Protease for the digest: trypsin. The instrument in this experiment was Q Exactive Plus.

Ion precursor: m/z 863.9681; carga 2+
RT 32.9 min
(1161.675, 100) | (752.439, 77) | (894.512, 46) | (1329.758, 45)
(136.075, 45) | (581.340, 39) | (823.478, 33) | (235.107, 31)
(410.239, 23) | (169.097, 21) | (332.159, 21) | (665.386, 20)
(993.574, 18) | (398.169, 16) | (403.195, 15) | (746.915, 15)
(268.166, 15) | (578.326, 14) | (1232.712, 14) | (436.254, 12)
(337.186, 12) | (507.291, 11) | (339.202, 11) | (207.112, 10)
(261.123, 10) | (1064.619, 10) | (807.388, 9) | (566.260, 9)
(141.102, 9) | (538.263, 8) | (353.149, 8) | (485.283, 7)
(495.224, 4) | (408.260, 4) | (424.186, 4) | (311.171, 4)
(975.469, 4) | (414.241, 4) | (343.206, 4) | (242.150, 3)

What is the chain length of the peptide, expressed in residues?
Peptide length = 18 residues.

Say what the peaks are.
imm(Y) 136.075, internal PA-CO 141.102, internal PA 169.097, a2 207.112, b2 235.107, internal AVA 242.150, internal YP 261.123, internal PAV 268.166, internal AAPA 311.171, internal AYP 332.159, internal PAPA 337.186, internal APAV 339.202, y3 343.206, b3 398.169, internal AYPA 403.195, internal PAVAA 410.239, y4 414.241, internal PAPAV 436.254, y5 485.283, b4 495.224, internal PAPAVA 507.291, a5 538.263, b5 566.260, y13++ 581.340, y15++ 665.386, y16++ 746.915, y8 752.439, y9 823.478, y10 894.512, y11 993.574, y12 1064.619, y13 1161.675, y14 1232.712, y15 1329.758

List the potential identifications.
#1 YAYPAPAVAAPAVAAPAR - secure

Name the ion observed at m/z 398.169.
The identity of the m/z 398.169 peak is b3: the first 3 residues (YAY), charge 1+.

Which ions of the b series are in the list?
b2, b3, b4 and b5.